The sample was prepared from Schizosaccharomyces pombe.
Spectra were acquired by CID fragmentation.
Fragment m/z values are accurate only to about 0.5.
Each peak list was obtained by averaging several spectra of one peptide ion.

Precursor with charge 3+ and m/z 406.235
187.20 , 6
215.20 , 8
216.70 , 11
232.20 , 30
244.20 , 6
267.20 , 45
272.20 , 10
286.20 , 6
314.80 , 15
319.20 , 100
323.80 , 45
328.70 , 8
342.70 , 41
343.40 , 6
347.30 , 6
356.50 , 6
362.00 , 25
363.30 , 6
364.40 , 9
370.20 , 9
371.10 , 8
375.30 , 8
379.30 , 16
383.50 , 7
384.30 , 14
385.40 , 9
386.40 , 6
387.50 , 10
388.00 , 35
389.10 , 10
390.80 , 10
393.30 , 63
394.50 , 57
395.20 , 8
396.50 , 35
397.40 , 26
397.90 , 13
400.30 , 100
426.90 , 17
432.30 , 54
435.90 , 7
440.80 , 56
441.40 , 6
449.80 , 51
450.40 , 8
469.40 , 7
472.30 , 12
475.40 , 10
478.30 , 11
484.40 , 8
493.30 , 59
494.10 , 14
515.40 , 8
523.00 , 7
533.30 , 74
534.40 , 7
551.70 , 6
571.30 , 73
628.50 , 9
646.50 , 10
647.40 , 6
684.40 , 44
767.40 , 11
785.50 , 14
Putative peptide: DKDIVITISGR
Conf.: 0.99
Elemental formula: C52H93N15O18
Theoretical neutral mass: 1215.6823 Da
Backbone bonds with an ion: 7 of 10
Taxon: Schizosaccharomyces pombe
Fragment assignments: [(232.20, "y2"), (319.20, "y3"), (432.30, "y4"), (216.70, "y4^2"), (533.30, "y5"), (267.20, "y5^2"), (646.50, "y6"), (323.80, "y6^2"), (244.20, "b2"), (472.30, "b4"), (571.30, "b5"), (286.20, "b5^2"), (684.40, "b6"), (342.70, "b6^2"), (785.50, "b7"), (393.30, "b7^2"), (449.80, "b8^2"), (493.30, "b9^2"), (364.40, "y7-H2O^2"), (478.30, "y9-H2O^2"), (384.30, "b7-H2O^2"), (440.80, "b8-H2O^2"), (484.40, "b9-H2O^2"), (400.30, "precursor-H2O^3"), (534.40, "y5 13C")]